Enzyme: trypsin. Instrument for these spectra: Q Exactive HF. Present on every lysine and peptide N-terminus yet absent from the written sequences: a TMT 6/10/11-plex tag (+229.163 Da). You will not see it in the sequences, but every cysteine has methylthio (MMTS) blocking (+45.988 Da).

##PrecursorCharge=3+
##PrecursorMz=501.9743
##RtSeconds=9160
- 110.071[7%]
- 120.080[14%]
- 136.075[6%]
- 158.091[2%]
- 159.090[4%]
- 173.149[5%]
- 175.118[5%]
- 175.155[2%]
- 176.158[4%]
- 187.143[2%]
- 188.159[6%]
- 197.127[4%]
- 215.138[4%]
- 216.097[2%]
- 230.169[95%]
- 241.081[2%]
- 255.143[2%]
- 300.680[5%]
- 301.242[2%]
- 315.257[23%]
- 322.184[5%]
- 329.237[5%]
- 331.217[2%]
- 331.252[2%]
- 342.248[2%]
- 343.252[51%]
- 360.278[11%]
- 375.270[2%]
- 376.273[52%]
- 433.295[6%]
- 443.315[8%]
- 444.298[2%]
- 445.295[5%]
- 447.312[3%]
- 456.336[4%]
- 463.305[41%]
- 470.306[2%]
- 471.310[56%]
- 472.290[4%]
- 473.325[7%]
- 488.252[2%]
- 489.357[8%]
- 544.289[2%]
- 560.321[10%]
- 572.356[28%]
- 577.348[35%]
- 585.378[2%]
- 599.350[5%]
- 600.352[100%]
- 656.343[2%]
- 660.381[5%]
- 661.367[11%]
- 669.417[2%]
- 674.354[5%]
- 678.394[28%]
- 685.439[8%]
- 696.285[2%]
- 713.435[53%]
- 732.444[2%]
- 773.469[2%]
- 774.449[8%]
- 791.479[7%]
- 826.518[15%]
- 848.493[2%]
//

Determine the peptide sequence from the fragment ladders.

At charge 3+, a precursor m/z of 501.9743 gives a neutral mass of 1502.901 Da.

Beginning at water plus a proton (19.018), read the y ions from the C-terminus:
y1 376.273: +357.255 = K(+229.16)
y2 463.305: +87.032 = S
y3 577.348: +114.043 = N
y4 678.394: +101.046 = T
y5 791.479: +113.085 = L/I
MH+ minus the last y ion: 712.43 = a gap that this step does not resolve

b-ion series, N-terminus onward, starting at 1.007 (a proton):
b1 343.252: +342.245 = L/I with the terminal +229.16
b2 471.310: +128.058 = Q
b3 600.352: +129.042 = E
b4 713.435: +113.083 = L/I
b5 826.518: +113.083 = L/I

The matched peptide is LQEILTNSK, calculated mass 1502.907 Da. Note that the steps do not separate L from I.

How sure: very strong, 99%
Ion assignments: 187.143 = LT-CO internal; 197.127 = LT-H2O internal; 215.138 = LT internal; 216.097 = TN internal; 230.169 = cleaved tag; 315.257 = a1; 343.252 = b1; 376.273 = y1; 443.315 = a2; 445.295 = y2-H2O; 463.305 = y2; 471.310 = b2; 560.321 = y3-NH3; 572.356 = a3; 577.348 = y3; 600.352 = b3; 660.381 = y4-H2O; 661.367 = y4-NH3; 678.394 = y4; 685.439 = a4; 713.435 = b4; 773.469 = y5-H2O; 774.449 = y5-NH3; 791.479 = y5; 826.518 = b5